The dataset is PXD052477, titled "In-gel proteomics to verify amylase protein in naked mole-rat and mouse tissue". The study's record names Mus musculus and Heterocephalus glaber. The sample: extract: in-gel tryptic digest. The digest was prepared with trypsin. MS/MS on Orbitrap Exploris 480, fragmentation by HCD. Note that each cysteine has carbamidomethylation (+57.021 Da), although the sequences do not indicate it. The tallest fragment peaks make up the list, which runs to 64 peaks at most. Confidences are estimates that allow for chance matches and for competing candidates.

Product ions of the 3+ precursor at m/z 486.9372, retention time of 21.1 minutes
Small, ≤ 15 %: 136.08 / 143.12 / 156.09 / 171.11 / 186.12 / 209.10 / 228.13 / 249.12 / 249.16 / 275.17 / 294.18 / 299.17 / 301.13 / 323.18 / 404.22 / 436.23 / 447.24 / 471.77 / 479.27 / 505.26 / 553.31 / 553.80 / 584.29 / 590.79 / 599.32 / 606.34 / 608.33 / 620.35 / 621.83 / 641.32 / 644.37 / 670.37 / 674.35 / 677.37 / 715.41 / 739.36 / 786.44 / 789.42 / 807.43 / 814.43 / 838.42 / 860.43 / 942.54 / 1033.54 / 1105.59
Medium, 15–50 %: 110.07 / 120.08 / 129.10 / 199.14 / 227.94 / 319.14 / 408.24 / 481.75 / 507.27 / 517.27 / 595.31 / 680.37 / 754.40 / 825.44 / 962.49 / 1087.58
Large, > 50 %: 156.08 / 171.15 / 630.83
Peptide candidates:
- VVAGVAHALGHKYH (very strong)
Chemical formula: C67H103N21O16 | Calculated mass: 1457.7892 Da | Error: +0.4 ppm | Backbone bonds with an ion: 12 of 13
Ion assignments: imm. H (110.07) | imm. Y (136.08) | int(VA-CO) (143.12) | y1 (156.08) | int(VA) (171.11) | a2 (171.15) | b2 (199.14) | int(AH) (209.10) | int(VAG) (228.13) | int(AGVA) (299.17) | y2-H2O (301.13) | y2 (319.14) | int(GHK) (323.18) | y3 (447.24) | y8²⁺ (481.75) | y9²⁺ (517.27) | y4 (584.29) | y11²⁺ (595.31) | y12²⁺ (630.83) | y5 (641.32) | y13²⁺ (680.37) | y6 (754.40) | y7 (825.44) | y8 (962.49) | y9 (1033.54)